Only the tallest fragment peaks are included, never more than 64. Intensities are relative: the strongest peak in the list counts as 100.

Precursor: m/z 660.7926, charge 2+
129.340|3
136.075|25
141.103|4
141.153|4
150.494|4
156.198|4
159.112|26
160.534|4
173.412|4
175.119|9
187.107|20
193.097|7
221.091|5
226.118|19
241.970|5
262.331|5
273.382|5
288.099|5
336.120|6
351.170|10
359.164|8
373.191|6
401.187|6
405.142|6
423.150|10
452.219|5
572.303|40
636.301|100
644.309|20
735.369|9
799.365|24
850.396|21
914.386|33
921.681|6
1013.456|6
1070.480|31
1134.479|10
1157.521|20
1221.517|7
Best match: VSGYDYPSTGM[+15.9949]K (very strong, 99%)
Calculated mass: 1319.5704 Da; Explained intensity: 77%; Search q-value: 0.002; Precursor neutral mass: 1319.571 Da; Cleavage: one end was not made by the enzyme; Stretches of unproven order: G3-Y4, P7-S8, G10-K12
Fragment annotation: imm Y = 136.08; a2 = 159.11; b2 = 187.11; internal-GY-CO = 193.10; internal-GY = 221.09; b3-H2O = 226.12; internal-GYD = 336.12; y3 = 351.17; internal-SGYD = 423.15; y4 = 452.22; y6-CH4SO = 572.30; y6 = 636.30; y7-CH4SO = 735.37; y7 = 799.37; y8-CH4SO = 850.40; y8 = 914.39; y9-CH4SO = 1013.46; y10-CH4SO = 1070.48; y10 = 1134.48; y11 = 1221.52

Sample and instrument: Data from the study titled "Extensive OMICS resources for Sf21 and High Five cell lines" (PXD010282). The study's record names Spodoptera frugiperda and Trichoplusia ni. Recorded for this sample: strain: High Five; material: cells; extract: tryptic peptides, high pH reversed-phase prefractionated; method: MaxQuant Andromeda peak list, HCD FTMS. Digest: trypsin. Note that fragments of known charge are reported as if singly charged.